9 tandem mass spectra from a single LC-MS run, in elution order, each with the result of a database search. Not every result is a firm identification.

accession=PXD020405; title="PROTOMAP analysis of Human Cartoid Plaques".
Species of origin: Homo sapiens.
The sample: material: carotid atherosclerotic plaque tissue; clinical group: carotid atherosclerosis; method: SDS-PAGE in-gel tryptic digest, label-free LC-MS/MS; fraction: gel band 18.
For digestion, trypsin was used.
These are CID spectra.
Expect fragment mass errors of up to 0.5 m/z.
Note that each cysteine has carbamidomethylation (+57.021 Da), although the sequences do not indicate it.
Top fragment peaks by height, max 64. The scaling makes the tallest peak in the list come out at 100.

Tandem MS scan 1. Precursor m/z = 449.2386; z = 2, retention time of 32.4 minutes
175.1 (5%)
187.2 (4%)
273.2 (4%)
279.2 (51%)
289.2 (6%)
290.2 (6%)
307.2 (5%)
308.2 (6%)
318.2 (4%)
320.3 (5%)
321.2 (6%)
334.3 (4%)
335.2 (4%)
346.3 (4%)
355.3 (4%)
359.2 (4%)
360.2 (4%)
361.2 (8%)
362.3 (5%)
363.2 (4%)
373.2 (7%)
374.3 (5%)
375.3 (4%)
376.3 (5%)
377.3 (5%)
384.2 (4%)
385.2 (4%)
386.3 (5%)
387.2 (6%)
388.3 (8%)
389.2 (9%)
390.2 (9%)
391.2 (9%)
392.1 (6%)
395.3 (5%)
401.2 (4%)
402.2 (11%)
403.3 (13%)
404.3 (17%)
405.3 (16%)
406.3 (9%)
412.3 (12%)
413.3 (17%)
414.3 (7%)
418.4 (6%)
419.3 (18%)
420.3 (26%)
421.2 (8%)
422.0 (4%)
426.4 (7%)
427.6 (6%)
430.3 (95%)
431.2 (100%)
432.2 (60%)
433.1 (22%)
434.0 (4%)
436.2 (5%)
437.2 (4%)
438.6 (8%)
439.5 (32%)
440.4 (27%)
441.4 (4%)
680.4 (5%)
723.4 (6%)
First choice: GSYSIKSR
Probability: 0.40
Measured neutral mass: 896.463 Da
Peak labels:
- 175.1: y1
- 308.2: b3
- 373.2: y3-NH3
- 395.3: b4
- 723.4: b7

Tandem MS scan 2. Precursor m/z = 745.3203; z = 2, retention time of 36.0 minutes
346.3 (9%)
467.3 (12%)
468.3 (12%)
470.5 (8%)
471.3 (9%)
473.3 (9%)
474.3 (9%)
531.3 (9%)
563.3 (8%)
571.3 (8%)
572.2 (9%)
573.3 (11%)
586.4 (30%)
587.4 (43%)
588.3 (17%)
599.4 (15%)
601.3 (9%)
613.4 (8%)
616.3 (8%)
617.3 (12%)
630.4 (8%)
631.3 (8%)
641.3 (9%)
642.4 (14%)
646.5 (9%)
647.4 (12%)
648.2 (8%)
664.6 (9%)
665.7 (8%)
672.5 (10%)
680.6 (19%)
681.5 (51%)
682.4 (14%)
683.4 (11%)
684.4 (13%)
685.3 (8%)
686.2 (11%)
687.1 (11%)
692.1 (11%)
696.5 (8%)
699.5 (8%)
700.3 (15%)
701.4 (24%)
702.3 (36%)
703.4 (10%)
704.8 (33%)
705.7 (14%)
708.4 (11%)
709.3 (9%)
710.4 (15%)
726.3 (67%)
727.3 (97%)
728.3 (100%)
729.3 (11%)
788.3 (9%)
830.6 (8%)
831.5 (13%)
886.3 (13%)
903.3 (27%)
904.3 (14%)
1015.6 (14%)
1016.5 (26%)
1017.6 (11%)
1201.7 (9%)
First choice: GACGQGQEDPN[Deamidated]SLR
Probability: 0.95
Chemical formula: C57H92N20O25S
Precursor error: -0.2 ppm
Organism: Homo sapiens
Measured neutral mass: 1488.626 Da
Residues whose order the peaks leave open: G1-A2, P10-R14
Peak labels:
- 346.3: b4
- 473.3: y4-NH3
- 474.3: b5
- 531.3: b6
- 587.4: y5
- 588.3: y5 13C
- 601.3: y11++
- 631.3: a7
- 641.3: b7-H2O
- 681.5: y12++
- 702.3: y6
- 703.4: y6 13C
- 788.3: b8
- 831.5: y7
- 886.3: b9-NH3
- 903.3: b9
- 904.3: b9 13C
- 1016.5: y9
- 1017.6: y9 13C
- 1201.7: y11

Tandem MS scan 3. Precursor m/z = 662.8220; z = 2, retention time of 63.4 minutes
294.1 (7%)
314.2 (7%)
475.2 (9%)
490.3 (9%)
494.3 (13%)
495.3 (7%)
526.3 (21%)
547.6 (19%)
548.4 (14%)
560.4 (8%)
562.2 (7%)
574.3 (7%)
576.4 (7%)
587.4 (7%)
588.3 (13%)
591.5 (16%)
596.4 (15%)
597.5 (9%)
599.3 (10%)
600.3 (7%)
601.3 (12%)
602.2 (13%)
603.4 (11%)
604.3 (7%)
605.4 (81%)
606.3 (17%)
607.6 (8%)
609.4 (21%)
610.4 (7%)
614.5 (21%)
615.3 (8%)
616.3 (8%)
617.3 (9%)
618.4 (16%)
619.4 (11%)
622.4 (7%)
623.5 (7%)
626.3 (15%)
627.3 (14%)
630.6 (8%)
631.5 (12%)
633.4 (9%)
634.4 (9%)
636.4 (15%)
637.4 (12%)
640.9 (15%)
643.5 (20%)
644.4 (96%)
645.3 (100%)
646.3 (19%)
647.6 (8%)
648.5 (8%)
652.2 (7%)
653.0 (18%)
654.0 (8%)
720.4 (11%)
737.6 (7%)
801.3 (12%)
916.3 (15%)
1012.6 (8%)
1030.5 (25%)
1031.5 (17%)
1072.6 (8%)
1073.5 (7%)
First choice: EAISSVQNSSSSK at M+1
Probability: 0.75
Measured neutral mass: 1323.629 Da (M+1 peak)
Peak labels:
- 314.2: b3
- 562.2: y11++
- 587.4: b6
- 609.4: y6
- 610.4: y6 13C
- 916.3: b9
- 1072.6: b11-H2O

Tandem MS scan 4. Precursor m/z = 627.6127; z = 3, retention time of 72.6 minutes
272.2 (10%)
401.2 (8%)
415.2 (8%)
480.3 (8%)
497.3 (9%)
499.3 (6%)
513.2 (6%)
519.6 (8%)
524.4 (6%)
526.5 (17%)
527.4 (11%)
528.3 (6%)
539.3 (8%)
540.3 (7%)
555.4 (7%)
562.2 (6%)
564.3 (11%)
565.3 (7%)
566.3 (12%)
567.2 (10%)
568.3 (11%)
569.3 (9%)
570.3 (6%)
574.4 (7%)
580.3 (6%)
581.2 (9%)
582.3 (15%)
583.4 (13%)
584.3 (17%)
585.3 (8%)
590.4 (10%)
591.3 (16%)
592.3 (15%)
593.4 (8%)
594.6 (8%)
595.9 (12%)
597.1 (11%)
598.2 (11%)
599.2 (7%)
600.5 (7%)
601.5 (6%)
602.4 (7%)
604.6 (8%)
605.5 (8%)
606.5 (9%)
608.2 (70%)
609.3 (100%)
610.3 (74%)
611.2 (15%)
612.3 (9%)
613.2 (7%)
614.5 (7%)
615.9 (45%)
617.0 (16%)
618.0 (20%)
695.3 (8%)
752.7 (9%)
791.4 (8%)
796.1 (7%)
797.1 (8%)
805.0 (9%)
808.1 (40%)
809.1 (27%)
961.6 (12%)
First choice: FDHVITNM[Oxidation]N[Deamidated]NNYEPR
Probability: 0.15
Not ruled out: FDHVITN[Deamidated]M[Oxidation]NNNYEPR (0.10); FDHVITNM[Oxidation]NNN[Deamidated]YEPR (0.10); FDHVITNM[Oxidation]NN[Deamidated]NYEPR (0.10)
Measured neutral mass: 1879.816 Da
Peak labels for the leading candidate:
- 272.2: y2
- 401.2: y3
- 499.3: b4
- 564.3: y4
- 602.4: b10++
- 695.3: b6-H2O

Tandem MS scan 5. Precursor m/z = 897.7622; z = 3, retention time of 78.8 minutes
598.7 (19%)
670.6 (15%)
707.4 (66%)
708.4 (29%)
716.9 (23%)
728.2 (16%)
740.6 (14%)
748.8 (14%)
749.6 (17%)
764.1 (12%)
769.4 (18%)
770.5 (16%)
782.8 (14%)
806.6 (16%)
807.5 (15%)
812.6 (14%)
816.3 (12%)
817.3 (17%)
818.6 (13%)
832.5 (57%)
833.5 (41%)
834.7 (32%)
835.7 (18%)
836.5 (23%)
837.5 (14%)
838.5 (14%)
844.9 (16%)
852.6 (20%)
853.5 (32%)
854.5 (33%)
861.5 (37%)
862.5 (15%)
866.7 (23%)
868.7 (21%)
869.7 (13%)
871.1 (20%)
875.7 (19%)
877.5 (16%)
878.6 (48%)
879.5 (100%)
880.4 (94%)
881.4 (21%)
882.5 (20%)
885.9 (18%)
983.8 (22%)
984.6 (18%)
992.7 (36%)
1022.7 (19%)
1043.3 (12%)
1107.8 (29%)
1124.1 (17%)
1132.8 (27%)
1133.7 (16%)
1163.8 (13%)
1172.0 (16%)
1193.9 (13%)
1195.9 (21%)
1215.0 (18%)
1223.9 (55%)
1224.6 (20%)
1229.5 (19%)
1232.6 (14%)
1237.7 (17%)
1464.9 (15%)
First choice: no reliable match
Measured neutral mass: 2690.265 Da

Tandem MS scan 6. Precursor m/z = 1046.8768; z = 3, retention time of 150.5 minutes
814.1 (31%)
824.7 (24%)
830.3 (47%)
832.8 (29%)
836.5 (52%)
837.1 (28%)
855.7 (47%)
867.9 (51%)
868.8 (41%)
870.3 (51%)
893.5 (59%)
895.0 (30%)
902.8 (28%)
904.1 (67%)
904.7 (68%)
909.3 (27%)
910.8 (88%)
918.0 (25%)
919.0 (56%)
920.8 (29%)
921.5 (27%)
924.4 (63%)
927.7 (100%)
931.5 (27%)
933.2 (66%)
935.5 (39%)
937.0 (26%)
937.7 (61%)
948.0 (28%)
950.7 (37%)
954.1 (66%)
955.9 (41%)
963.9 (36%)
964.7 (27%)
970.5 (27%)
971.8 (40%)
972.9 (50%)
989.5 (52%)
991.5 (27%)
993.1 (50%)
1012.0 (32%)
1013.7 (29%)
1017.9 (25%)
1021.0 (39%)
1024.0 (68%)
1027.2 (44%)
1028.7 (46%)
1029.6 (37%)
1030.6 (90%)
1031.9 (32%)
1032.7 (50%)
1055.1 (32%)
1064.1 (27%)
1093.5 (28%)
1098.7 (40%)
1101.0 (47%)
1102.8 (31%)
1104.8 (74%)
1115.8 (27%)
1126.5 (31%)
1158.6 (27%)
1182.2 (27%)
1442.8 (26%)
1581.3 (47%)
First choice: no reliable match
Measured neutral mass: 3137.609 Da

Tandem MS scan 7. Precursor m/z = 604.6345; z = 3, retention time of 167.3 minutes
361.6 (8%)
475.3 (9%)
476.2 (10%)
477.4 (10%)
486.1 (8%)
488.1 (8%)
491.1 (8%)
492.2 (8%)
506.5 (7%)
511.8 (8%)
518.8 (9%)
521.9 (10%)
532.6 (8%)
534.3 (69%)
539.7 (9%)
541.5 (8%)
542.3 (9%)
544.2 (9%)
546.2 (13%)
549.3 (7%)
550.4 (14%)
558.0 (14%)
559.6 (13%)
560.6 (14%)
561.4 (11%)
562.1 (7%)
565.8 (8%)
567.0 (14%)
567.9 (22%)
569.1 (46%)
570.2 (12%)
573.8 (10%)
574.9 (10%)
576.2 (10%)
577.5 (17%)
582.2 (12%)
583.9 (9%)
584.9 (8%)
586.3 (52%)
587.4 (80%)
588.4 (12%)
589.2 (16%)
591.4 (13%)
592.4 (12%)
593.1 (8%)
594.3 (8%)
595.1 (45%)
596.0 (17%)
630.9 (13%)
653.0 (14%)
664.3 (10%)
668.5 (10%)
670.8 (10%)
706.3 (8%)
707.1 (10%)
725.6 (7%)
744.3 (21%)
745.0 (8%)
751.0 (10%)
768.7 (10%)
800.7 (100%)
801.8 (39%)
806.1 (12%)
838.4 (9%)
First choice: no confident match
Measured neutral mass: 1810.882 Da

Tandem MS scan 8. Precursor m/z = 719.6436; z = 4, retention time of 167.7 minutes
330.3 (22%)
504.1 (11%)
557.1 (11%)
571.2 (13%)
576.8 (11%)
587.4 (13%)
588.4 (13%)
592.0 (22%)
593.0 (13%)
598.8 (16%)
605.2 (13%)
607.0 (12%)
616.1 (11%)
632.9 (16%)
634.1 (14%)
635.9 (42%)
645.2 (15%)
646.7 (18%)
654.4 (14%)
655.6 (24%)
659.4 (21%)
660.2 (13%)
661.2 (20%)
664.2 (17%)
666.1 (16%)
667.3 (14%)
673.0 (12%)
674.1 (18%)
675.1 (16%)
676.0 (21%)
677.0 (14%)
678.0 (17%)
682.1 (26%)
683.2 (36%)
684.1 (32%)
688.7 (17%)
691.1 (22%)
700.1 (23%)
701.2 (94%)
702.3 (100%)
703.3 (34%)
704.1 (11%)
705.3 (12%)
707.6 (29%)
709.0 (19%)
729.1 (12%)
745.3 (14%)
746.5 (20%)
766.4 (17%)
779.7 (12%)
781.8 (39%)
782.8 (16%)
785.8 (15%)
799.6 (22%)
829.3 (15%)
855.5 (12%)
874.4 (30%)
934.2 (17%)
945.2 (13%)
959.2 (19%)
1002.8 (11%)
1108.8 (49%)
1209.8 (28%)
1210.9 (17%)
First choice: no reliable match
Measured neutral mass: 2874.545 Da

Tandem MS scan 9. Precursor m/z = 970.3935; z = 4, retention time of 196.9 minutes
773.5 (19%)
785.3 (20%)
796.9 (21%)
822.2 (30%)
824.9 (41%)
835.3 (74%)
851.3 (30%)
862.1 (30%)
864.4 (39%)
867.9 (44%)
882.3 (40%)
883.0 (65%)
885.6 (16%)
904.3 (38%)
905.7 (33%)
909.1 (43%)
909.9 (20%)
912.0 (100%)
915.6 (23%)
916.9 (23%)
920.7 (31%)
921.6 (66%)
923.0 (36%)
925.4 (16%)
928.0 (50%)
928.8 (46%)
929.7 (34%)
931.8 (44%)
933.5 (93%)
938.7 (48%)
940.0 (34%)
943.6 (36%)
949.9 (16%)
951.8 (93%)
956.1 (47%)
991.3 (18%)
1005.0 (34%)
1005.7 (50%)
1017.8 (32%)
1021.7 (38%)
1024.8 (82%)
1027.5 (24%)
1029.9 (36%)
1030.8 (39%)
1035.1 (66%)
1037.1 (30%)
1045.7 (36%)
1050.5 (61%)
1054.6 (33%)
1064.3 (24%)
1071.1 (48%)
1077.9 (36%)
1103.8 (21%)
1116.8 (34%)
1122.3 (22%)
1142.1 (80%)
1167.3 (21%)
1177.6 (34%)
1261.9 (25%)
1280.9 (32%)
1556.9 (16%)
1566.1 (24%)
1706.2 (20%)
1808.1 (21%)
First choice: none found
Measured neutral mass: 3877.545 Da